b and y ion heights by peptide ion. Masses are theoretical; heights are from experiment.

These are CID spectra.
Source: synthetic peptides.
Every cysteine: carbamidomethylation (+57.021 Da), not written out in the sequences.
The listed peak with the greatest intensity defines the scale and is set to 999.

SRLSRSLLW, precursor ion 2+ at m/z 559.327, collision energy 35
<peaks>
#1 205.097:329 (y1)
#2 244.140:157 (b2)
#3 300.682:270 (b5^2)
#4 318.181:263 (y2)
#5 344.198:211 (b6^2)
#6 357.224:77 (b3)
#7 381.219:6 (y6^2)
#8 400.741:379 (b7^2)
#9 431.265:20 (y3)
#10 437.761:8 (y7^2)
#11 444.257:274 (b4)
#12 457.283:999 (b8^2)
#13 515.811:100 (y8^2)
#14 518.297:10 (y4)
#15 600.358:48 (b5)
#16 674.398:49 (y5)
#17 687.390:14 (b6)
#18 761.430:203 (y6)
#19 800.474:36 (b7)
#20 874.515:626 (y7)
#21 913.558:80 (b8)
</peaks>

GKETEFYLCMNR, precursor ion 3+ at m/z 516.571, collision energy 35
<peaks>
#1 158.087:1 (b3^2)
#2 175.119:14 (y1)
#3 186.124:93 (b2)
#4 210.605:11 (y3^2)
#5 273.132:9 (b5^2)
#6 289.162:117 (y2)
#7 290.620:205 (y4^2)
#8 315.166:11 (b3)
#9 346.666:36 (b6^2)
#10 347.162:381 (y5^2)
#11 416.214:52 (b4)
#12 420.202:453 (y3)
#13 428.198:380 (b7^2)
#14 428.694:380 (y6^2)
#15 484.740:642 (b8^2)
#16 502.228:175 (y7^2)
#17 545.257:91 (b5)
#18 564.755:310 (b9^2)
#19 566.749:33 (y8^2)
#20 580.233:999 (y4)
#21 617.273:20 (y9^2)
#22 630.275:77 (b10^2)
#23 681.794:14 (y10^2)
#24 687.297:31 (b11^2)
#25 692.325:122 (b6)
#26 693.317:368 (y5)
#27 745.842:4 (y11^2)
#28 855.388:226 (b7)
#29 856.380:138 (y6)
#30 968.472:105 (b8)
#31 1003.449:5 (y7)
#32 1128.503:9 (b9)
#33 1132.491:2 (y8)
</peaks>

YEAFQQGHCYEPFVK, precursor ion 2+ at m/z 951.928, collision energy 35
<peaks>
#1 293.113:55 (b2)
#2 364.150:80 (b3)
#3 393.250:30 (y3)
#4 490.302:799 (y4)
#5 511.219:39 (b4)
#6 540.253:18 (y8^2)
#7 619.345:78 (y5)
#8 632.793:24 (y10^2)
#9 639.277:47 (b5)
#10 642.759:8 (b10^2)
#11 707.280:51 (b11^2)
#12 755.806:36 (b12^2)
#13 767.336:100 (b6)
#14 770.356:356 (y12^2)
#15 782.408:141 (y6)
#16 805.875:807 (y13^2)
#17 824.357:99 (b7)
#18 829.341:163 (b13^2)
#19 870.396:75 (y14^2)
#20 878.875:246 (b14^2)
#21 942.439:448 (y7)
#22 961.416:71 (b8)
#23 1079.498:238 (y8)
#24 1121.447:286 (b9)
#25 1136.519:545 (y9)
#26 1264.578:296 (y10)
#27 1284.510:148 (b10)
#28 1392.636:110 (y11)
#29 1413.553:999 (b11)
#30 1510.606:12 (b12)
#31 1539.705:37 (y12)
#32 1610.742:21 (y13)
#33 1657.674:80 (b13)
#34 1739.785:15 (y14)
#35 1756.742:90 (b14)
</peaks>

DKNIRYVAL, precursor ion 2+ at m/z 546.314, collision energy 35
<peaks>
#1 203.139:173 (y2)
#2 236.132:12 (b4^2)
#3 244.129:119 (b2)
#4 302.207:13 (y3)
#5 314.182:8 (b5^2)
#6 358.172:77 (b3)
#7 395.714:24 (b6^2)
#8 424.753:2 (y7^2)
#9 445.248:496 (b7^2)
#10 465.271:28 (y4)
#11 471.256:119 (b4)
#12 480.767:999 (b8^2)
#13 488.801:845 (y8^2)
#14 621.372:241 (y5)
#15 627.357:146 (b5)
#16 734.456:239 (y6)
#17 790.421:68 (b6)
#18 848.499:773 (y7)
#19 889.489:468 (b7)
#20 960.526:119 (b8)
</peaks>

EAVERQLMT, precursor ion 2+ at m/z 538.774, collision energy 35
<peaks>
#1 201.087:29 (b2)
#2 251.106:147 (y2)
#3 293.153:4 (b5^2)
#4 300.155:24 (b3)
#5 357.182:9 (b6^2)
#6 364.190:20 (y3)
#7 389.200:9 (y6^2)
#8 413.725:109 (b7^2)
#9 438.734:53 (y7^2)
#10 474.253:7 (y8^2)
#11 479.245:999 (b8^2)
#12 492.249:28 (y4)
#13 585.299:27 (b5)
#14 648.350:70 (y5)
#15 713.358:53 (b6)
#16 777.392:96 (y6)
#17 826.442:296 (b7)
#18 876.461:60 (y7)
#19 947.498:4 (y8)
#20 957.482:106 (b8)
</peaks>

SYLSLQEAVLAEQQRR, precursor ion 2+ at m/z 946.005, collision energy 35
<peaks>
#1 331.220:70 (y2)
#2 364.187:121 (b3)
#3 451.219:114 (b4)
#4 459.279:210 (y3)
#5 500.288:125 (y8^2)
#6 535.807:791 (y9^2)
#7 564.303:208 (b5)
#8 587.337:949 (y4)
#9 600.328:310 (y10^2)
#10 664.357:103 (y11^2)
#11 692.361:270 (b6)
#12 716.380:287 (y5)
#13 720.900:290 (y12^2)
#14 764.416:644 (y13^2)
#15 787.417:362 (y6)
#16 820.958:751 (y14^2)
#17 821.404:751 (b7)
#18 892.441:856 (b8)
#19 900.501:826 (y7)
#20 902.489:362 (y15^2)
#21 991.509:368 (b9)
#22 999.569:100 (y8)
#23 1070.607:536 (y9)
#24 1104.594:171 (b10)
#25 1175.631:302 (b11)
#26 1199.649:132 (y10)
#27 1327.708:233 (y11)
#28 1432.732:29 (b13)
#29 1527.824:14 (y13)
#30 1560.790:51 (b14)
#31 1716.891:999 (b15)
</peaks>